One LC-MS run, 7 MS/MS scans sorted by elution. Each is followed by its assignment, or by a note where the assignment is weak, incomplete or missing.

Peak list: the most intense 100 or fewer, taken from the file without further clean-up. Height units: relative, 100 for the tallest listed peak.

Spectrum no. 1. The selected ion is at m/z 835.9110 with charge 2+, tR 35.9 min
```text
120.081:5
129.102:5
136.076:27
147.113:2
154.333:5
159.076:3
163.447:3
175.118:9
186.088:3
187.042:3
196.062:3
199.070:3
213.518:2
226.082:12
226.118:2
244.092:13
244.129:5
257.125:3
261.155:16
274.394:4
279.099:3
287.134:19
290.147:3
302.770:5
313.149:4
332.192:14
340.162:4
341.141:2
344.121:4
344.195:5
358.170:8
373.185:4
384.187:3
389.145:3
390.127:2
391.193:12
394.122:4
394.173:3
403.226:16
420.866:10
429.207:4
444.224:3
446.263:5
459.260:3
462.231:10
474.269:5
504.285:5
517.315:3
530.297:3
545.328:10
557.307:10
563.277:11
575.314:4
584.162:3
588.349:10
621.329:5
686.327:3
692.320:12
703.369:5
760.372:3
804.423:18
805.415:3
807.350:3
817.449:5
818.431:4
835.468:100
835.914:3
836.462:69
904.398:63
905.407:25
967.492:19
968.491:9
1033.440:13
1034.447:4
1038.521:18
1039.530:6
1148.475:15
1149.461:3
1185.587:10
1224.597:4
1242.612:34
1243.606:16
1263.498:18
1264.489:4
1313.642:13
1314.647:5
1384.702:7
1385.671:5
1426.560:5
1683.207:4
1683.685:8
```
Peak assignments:
147.113	y1 +K
517.315	y4 +NK[Carbamidomethyl]A
588.349	y5 +A
703.369	y6 +D
804.423	y7 +T
967.492	y8 +Y
1038.521	y9 +A
1185.587	y10 +F
1242.612	y11 +G
1313.642	y12 +A
1384.702	y13 +A
159.076	b2 +TG
287.134	b3 +Q
358.170	b4 +A
429.207	b5 +A
129.102	y1-18
1224.597	y11-18
340.162	b4-18
341.141	b4-17
686.327	b8-18
835.914	prec^2+
257.125	int. GQA
120.081	F immonium
136.076	Y immonium
968.491	y8 isotope
1039.530	y9 isotope
1243.606	y11 isotope
1314.647	y12 isotope
Candidate: TGQAAGFAYTDANK[Carbamidomethyl]AK (0.70)

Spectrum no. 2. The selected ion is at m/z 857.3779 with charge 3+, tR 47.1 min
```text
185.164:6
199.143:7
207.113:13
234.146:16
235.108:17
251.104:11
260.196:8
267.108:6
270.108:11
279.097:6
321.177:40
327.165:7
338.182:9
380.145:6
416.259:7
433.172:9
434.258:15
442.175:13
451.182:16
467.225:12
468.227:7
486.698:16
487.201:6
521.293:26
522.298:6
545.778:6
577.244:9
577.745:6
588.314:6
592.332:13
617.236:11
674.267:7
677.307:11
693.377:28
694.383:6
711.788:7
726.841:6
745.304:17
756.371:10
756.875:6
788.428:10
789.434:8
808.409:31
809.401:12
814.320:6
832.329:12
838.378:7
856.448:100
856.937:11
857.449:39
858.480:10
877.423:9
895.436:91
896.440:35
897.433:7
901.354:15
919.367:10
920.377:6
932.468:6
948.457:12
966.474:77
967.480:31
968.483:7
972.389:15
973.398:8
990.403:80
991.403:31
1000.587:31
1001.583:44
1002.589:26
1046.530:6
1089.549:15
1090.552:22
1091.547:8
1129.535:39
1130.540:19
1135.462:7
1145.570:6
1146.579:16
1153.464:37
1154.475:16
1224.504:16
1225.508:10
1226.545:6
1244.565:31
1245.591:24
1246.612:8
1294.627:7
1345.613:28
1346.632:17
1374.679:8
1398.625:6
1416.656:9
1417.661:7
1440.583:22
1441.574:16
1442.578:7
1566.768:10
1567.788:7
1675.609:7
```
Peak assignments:
234.146	y2 +SK
321.177	y3 +S
434.258	y4 +L
521.293	y5 +S
592.332	y6 +A
693.377	y7 +T
808.409	y8 +D
895.436	y9 +S
966.474	y10 +A
1129.535	y11 +Y
1244.565	y12 +D
1345.613	y13 +T
1416.656	y14 +A
617.236	b5
674.267	b6 +G
745.304	b7 +A
832.329	b8 +S
919.367	b9 +S
990.403	b10 +A
1153.464	b11 +Y
577.244	b11^2+
1224.504	b12 +A
1440.583	b14 +TD
416.259	y4-18
338.182	y7-18^2+
877.423	y9-18
948.457	y10-18
1226.545	y12-18
1398.625	y14-18
814.320	b8-18
901.354	b9-18
451.182	b9-18^2+
972.389	b10-18
486.698	b10-18^2+
1135.462	b11-18
711.788	b14-18^2+
207.113	int. AY-28
235.108	int. AY
251.104	int. DY-28
279.097	int. DY
380.145	int. TDY
487.201	b10-18^2+ isotope
522.298	y5 isotope
577.745	b11^2+ isotope
694.383	y7 isotope
896.440	y9 isotope
920.377	b9 isotope
967.480	y10 isotope
968.483	y10 2nd isotope
973.398	b10-18 isotope
991.403	b10 isotope
1130.540	y11 isotope
1154.475	b11 isotope
1225.508	b12 isotope
1417.661	y14 isotope
1441.574	b14 isotope
1442.578	b14 2nd isotope
Candidate: KEEDDGASSAYATDYASDTASLSSK selected as M+1 (0.99)

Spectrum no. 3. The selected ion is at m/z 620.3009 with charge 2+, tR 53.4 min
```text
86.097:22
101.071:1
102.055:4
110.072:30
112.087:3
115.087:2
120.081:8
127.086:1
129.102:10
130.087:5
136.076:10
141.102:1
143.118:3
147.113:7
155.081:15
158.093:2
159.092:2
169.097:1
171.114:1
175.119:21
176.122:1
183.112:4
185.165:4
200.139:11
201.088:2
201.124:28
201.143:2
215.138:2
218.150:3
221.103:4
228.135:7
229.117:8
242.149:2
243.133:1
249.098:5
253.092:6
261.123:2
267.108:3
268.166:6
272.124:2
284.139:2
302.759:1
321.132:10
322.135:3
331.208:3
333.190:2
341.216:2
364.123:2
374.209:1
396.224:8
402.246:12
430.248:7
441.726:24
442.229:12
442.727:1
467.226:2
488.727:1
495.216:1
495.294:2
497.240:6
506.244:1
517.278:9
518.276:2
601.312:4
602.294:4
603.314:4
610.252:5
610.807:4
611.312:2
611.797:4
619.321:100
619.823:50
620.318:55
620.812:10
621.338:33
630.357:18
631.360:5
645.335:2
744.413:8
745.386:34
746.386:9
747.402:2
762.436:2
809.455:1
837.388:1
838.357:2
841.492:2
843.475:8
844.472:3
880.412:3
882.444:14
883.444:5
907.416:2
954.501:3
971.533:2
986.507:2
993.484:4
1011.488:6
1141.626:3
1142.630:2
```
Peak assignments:
175.119	y1 +R
402.246	y3 +NL
517.278	y4 +D
630.357	y5 +L
745.386	y6 +D
882.444	y7 +H
441.726	y7^2+
1011.488	y8 +E
506.244	y8^2+
229.117	b2 +N[Deamidated]L
495.216	b4 +EH
610.252	b5 +D
838.357	b7 +LD
158.093	y1-17
993.484	y8-18
497.240	y8-18^2+
201.124	a2
467.226	a4
611.797	prec-17^2+
200.139	int. NL-28
215.138	int. LE-28
228.135	int. NL
243.133	int. LE
249.098	int. EH-18
253.092	int. HD
267.108	int. EH
86.097	L/I immonium
102.055	E immonium
110.072	H immonium
112.087	R-17 immonium
176.122	y1 isotope
201.143	int. NL-28 isotope
442.229	y7^2+ isotope
442.727	y7^2+ 2nd isotope
631.360	y5 isotope
746.386	y6 isotope
883.444	y7 isotope
Candidate: N[Deamidated]LEHDLDNLR (0.99)

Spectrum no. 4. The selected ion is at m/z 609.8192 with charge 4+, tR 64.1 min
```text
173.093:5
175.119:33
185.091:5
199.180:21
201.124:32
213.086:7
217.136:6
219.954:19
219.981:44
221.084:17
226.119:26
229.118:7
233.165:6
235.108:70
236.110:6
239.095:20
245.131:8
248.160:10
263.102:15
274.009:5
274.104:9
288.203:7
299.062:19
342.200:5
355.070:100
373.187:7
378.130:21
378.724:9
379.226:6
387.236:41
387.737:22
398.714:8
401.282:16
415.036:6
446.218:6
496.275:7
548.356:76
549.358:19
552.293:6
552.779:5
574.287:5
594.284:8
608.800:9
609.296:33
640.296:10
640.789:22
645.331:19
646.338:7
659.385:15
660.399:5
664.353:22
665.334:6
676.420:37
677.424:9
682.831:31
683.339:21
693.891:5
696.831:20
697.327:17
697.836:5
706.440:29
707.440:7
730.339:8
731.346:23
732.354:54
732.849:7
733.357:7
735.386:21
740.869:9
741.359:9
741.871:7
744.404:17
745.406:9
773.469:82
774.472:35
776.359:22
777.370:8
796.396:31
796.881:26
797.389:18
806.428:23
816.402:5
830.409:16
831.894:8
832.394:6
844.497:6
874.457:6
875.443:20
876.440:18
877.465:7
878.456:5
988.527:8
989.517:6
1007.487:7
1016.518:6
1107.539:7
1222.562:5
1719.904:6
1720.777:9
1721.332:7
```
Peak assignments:
175.119	y1 +R
288.203	y2 +L
401.282	y3 +L
548.356	y4 +F
676.420	y5 +Q
773.469	y6 +P
387.236	y6^2+
844.497	y7 +A
263.102	b2 +DF
378.130	b3 +D
776.359	b6 +IER
1107.539	b9 +PPH
1222.562	b10 +D
640.296	b11^2+ +G
696.831	b12^2+ +L
732.354	b13^2+ +A
831.894	b15^2+ +QA
659.385	y5-17
378.724	y6-17^2+
235.108	a2
373.187	int. PQF
236.110	a2 isotope
379.226	y6-17^2+ isotope
387.737	y6^2+ isotope
549.358	y4 isotope
677.424	y5 isotope
697.327	b12^2+ isotope
732.849	b13^2+ isotope
733.357	b13^2+ 2nd isotope
774.472	y6 isotope
832.394	b15^2+ isotope
Candidate: DFDIERPPHDGLAQAPQFLLR selected as M+1 (0.99)

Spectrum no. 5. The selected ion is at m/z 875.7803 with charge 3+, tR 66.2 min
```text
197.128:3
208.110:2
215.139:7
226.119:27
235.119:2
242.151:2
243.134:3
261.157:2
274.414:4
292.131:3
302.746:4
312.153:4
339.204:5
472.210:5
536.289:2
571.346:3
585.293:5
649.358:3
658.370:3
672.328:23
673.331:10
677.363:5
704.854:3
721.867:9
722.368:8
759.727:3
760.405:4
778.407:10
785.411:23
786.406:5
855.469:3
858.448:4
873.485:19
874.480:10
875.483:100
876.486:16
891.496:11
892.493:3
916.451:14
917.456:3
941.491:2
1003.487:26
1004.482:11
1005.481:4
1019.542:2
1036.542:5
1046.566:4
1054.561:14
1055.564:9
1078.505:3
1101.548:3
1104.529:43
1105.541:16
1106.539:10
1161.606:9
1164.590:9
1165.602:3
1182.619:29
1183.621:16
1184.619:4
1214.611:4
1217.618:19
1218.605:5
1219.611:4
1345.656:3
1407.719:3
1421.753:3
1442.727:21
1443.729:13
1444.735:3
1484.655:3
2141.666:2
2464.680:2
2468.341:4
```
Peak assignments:
472.210	y3 +C[Carbamidomethyl]HR
585.293	y4 +I
672.328	y5 +S
785.411	y6 +L
916.451	y7 +M
1003.487	y8 +S
1104.529	y9 +T
1217.618	y10 +L
1442.727	y12 +PQ
721.867	y12^2+
243.134	b2 +EL
677.363	b6
778.407	b7 +T
891.496	b8 +I
1054.561	b9 +Y
1182.619	b10 +Q
1407.719	b12 +PQ
312.153	b3-18
760.405	b7-18
873.485	b8-18
1036.542	b9-18
215.139	a2
226.119	int. QP
235.119	int. PH
242.151	int. QL
292.131	int. YQ
339.204	int. PQL
673.331	y5 isotope
722.368	y12^2+ isotope
892.493	b8 isotope
917.456	y7 isotope
1004.482	y8 isotope
1005.481	y8 2nd isotope
1055.564	b9 isotope
1105.541	y9 isotope
1106.539	y9 2nd isotope
1183.621	b10 isotope
1184.619	b10 2nd isotope
1443.729	y12 isotope
1444.735	y12 2nd isotope
Candidate: ELSPHLTIYQPQLTSMLSIC[Carbamidomethyl]HR selected as M+1 (0.99)

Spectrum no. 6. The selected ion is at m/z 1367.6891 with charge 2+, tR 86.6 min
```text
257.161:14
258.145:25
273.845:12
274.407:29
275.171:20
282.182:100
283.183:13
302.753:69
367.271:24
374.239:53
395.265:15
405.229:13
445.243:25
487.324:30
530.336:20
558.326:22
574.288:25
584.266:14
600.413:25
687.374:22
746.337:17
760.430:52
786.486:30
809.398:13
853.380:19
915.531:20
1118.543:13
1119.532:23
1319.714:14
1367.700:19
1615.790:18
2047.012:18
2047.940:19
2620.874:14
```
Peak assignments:
275.171	y2 +QK
374.239	y3 +V
487.324	y4 +L
600.413	y5 +L
786.486	y6 +W
915.531	y7 +E
2047.012	y17
282.182	b3 +IPA
395.265	b4 +L
558.326	b5 +Y
687.374	b6 +E
1119.532	b10
257.161	y2-18
258.145	y2-17
367.271	a4
530.336	a5
445.243	int. PALY
574.288	int. PALYE
283.183	b3 isotope
Candidate: IPALYEGDLM[Oxidation]NEDEVLEWLLVQK selected as M+1 (0.98)

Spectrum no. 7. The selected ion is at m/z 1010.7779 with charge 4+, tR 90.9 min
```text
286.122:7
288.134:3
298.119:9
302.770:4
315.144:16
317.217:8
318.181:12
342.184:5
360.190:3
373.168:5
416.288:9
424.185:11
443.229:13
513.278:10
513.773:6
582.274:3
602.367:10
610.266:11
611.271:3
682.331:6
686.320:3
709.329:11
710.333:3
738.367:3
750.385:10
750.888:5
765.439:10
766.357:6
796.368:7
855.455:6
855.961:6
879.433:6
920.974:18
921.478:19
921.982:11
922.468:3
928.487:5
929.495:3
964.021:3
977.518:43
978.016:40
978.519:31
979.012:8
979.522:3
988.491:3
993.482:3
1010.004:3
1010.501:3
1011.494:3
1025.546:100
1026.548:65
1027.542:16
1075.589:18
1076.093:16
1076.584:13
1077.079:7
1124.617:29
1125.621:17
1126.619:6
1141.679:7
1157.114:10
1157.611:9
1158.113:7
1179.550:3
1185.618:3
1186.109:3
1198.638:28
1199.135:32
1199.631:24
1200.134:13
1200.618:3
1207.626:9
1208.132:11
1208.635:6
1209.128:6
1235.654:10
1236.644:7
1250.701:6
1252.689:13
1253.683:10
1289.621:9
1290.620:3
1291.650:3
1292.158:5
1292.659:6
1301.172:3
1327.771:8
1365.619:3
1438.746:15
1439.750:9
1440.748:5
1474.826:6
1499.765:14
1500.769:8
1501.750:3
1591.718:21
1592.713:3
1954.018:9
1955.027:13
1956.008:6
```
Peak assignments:
317.217	y3 +GIK
416.288	y4 +V
602.367	y5 +W
765.439	y6 +Y
928.487	y7 +Y
1025.546	y8 +P
513.278	y8^2+
1124.617	y9 +V
1252.689	y10 +Q
1438.746	y11 +W
1289.621	b12
1499.765	b14 +PL
750.385	b14^2+
855.455	b16^2+ +PI
920.974	b17^2+ +M
1954.018	b18 +L
977.518	b18^2+
1075.589	b20^2+ +PV
1157.114	b21^2+ +Y
1207.626	b22^2+ +T
1235.654	y10-17
286.122	b3-18
686.320	b7-18
1198.638	b22-18^2+
1291.650	b23-18^2+
288.134	int. TW
315.144	int. WQ
342.184	int. PIM
360.190	int. PVY
373.168	int. WW
424.185	int. PYY
610.266	int. PYYW
709.329	int. PYYWV
766.357	int. PYYWVG
611.271	int. PYYW isotope
710.333	int. PYYWV isotope
750.888	b14^2+ isotope
855.961	b16^2+ isotope
921.478	b17^2+ isotope
921.982	b17^2+ 2nd isotope
929.495	y7 isotope
978.016	b18^2+ isotope
978.519	b18^2+ 2nd isotope
979.012	b18^2+ 3rd isotope
1026.548	y8 isotope
1076.093	b20^2+ isotope
1125.621	y9 isotope
1126.619	y9 2nd isotope
1157.611	b21^2+ isotope
1158.113	b21^2+ 2nd isotope
1199.135	b22-18^2+ isotope
1199.631	b22-18^2+ 2nd isotope
1200.134	b22-18^2+ 3rd isotope
1208.132	b22^2+ isotope
1208.635	b22^2+ 2nd isotope
1209.128	b22^2+ 3rd isotope
1253.683	y10 isotope
1290.620	b12 isotope
1292.158	b23-18^2+ isotope
1292.659	b23-18^2+ 2nd isotope
1439.750	y11 isotope
1440.748	y11 2nd isotope
1500.769	b14 isotope
1955.027	b18 isotope
Candidate: ATMLESAPHLTHPLPIMLPVYTWWQVPYYWVGIK selected as M+2 (0.99)

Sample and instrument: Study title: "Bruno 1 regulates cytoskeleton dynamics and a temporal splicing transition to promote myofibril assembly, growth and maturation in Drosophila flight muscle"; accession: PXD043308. Sample origin: Drosophila melanogaster. Dissected flight muscle (30 flies per sample) processed with iST kit (trypsin); peptides separated on 25 cm C18 nanoLC column, 100 min gradient; Q Exactive HF, data-dependent top-10 acquisition, label-free. The sample: material: flight muscle. The proteins underwent trypsin digestion. For these measurements the instrument was Q Exactive HF and fragmentation was done by HCD.